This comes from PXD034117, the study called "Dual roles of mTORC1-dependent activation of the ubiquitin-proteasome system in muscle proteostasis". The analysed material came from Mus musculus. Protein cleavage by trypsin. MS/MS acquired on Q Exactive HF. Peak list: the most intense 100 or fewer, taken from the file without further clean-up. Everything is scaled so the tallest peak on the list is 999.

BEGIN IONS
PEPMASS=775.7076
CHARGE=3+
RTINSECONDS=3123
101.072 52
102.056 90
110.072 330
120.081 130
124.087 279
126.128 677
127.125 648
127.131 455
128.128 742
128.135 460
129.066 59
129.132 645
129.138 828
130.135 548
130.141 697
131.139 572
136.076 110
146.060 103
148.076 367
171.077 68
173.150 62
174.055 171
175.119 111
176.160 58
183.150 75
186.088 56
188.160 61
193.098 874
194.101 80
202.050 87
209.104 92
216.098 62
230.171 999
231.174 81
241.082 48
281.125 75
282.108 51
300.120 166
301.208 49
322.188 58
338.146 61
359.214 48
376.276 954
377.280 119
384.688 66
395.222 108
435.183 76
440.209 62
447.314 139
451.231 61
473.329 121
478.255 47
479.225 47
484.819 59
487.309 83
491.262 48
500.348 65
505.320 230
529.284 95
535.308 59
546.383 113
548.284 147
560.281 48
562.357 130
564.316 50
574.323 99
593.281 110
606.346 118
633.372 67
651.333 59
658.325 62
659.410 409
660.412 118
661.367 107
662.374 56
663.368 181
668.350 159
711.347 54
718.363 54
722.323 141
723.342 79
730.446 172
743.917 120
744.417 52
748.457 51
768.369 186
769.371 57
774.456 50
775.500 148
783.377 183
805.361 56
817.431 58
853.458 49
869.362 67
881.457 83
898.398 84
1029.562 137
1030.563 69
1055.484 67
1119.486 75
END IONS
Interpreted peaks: 376.276 [y1 +K(tmt)]; 562.357 [y2 +W]; 659.410 [y3 +P]; 730.446 [y4 +A]; 1029.562 [y7 +PSD]; 478.255 [b2 +(tmt)-TM(ox)]; 593.281 [b3 +D]; 722.323 [b4 +E]; 869.362 [b5 +M(ox)]; 529.284 [b3-CH4SO]; 658.325 [b4-CH4SO]; 805.361 [b5-CH4SO]; 1119.486 [b8-CH4SO]; 101.072 [immonium Q]; 102.056 [immonium E]; 230.171 [cleaved tag]; 126.128 [reporter]; 127.125 [reporter]; 127.131 [reporter]; 128.128 [reporter]; 128.135 [reporter]; 129.132 [reporter]; 129.138 [reporter]; 130.135 [reporter]; 130.141 [reporter]; 131.139 [reporter]; 231.174 [cleaved tag iso1]; 377.280 [y1 iso1]; 660.412 [y3 iso1]; 1030.563 [y7 iso1]
First choice: (tmt)-TM(ox)DEM(ox)GQEIPSDAPWK(tmt), probability 90%
Mods: a TMT 6/10/11-plex tag on the N-terminus, oxidation on M2, oxidation on M5 and a TMT 6/10/11-plex tag on K16
Molecular formula: C94[13C]8H159N21[15N]2O34S2
Theoretical neutral mass: 2324.1070 Da
Intensity explained: 57%
Backbone bonds with an ion: 9 of 15
From protein: Amine oxidase [flavin-containing] B (Maob, Q8BW75)
Organism: Mus musculus